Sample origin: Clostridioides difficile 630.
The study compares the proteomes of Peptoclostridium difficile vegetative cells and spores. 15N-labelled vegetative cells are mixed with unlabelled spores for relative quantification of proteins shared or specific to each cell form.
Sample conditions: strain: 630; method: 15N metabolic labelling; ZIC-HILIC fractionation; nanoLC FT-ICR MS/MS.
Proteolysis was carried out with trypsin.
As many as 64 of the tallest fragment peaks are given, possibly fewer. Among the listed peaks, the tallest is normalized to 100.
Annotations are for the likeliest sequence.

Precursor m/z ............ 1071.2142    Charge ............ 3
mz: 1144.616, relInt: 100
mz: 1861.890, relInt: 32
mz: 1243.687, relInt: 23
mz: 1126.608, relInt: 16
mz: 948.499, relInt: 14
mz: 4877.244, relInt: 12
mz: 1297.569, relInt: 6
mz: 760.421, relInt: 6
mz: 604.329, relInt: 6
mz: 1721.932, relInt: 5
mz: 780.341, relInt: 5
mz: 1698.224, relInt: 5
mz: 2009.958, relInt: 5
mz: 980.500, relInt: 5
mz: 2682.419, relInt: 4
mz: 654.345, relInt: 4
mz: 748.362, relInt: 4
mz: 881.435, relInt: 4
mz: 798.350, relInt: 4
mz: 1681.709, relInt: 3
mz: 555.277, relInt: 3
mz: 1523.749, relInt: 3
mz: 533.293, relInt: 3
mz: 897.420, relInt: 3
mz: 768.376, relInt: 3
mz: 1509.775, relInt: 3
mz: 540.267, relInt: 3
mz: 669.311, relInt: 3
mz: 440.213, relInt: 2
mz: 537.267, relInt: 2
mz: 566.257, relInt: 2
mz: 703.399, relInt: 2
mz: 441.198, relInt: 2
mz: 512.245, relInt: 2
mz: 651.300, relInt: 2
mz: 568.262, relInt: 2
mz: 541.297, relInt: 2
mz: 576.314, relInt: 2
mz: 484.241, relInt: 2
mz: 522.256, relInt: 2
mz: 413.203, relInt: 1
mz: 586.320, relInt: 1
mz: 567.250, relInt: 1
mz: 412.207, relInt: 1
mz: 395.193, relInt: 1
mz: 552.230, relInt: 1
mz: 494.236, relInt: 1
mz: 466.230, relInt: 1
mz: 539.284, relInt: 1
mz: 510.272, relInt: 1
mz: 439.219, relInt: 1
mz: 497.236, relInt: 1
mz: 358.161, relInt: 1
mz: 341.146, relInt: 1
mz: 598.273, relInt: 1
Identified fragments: y5 533.29; y6 604.33; y7 703.40; y8 760.42; y10 948.50; y12 1144.62; y13 1243.69; b3 358.16; y6-H2O 586.32; y12-H2O 1126.61; b4-H2O 439.22; b5-H2O 568.26; b7-H2O 798.35; b8-H2O 897.42; b12-H2O 1297.57; internal PVSE 413.20; internal PVSEA 484.24; internal PVSTGV 541.30; internal PVSEAA 555.28
Sequences that fit:
1. EEVVEETVEEAAPVSEAAVVPVSTGVAGETVK, 90%
Mods: none
Calculated mass: 3210.6031 Da
Precursor error: +5.5 ppm
Share of listed intensity explained: 60%
Cleavages seen: 8 of 31
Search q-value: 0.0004
Protein's organism: Clostridioides difficile
Observed mass: 3210.621 Da
Order not shown by the fragments: E1-V3, V4-V19, P21-V22, S23-T24, G28-K32